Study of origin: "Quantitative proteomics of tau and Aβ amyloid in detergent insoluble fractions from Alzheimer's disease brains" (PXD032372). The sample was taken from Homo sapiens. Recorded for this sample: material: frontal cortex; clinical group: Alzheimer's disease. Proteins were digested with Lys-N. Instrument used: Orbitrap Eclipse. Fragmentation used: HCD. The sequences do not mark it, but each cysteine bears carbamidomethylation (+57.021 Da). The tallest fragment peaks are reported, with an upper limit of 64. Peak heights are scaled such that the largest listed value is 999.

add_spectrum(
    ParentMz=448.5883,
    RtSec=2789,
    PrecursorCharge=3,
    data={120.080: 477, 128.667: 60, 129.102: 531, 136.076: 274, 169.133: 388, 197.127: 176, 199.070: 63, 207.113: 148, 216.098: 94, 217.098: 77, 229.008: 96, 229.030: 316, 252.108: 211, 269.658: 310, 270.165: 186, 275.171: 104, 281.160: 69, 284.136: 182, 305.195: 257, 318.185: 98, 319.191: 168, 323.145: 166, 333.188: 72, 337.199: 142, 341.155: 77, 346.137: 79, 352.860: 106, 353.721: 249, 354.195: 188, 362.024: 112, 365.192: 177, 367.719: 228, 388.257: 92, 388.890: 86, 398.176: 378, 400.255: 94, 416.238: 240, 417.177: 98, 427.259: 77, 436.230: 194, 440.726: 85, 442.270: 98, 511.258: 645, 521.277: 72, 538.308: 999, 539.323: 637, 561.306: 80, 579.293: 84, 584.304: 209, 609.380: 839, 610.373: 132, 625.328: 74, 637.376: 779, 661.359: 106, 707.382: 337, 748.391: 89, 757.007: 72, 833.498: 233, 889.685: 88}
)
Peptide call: PARVNVPVIGGHAG (high)
PTMs: none | Formula: C59H98N20O16 | Intensity explained: 49% | Bond coverage: 8 of 13 | Protein: Malate dehydrogenase, mitochondrial (MDH2, P40926) | Taxon: Homo sapiens | Measured neutral mass: 1342.743 Da | Specificity: one end was not made by the enzyme | Order taken from the database: A2-N5, H12-G14
Peaks accounted for: 284.136 = y3 | 341.155 = y4 | 398.176 = y5 | 511.258 = y6 | 707.382 = y8 | 354.195 = y8++ | 416.238 = y13+++ | 538.308 = b5 | 269.658 = b5++ | 637.376 = b6 | 319.191 = b6++ | 367.719 = b7++ | 833.498 = b8 | 323.145 = y4-H2O | 521.277 = b5-NH3 | 609.380 = a6 | 252.108 = int GGH | 365.192 = int IGGH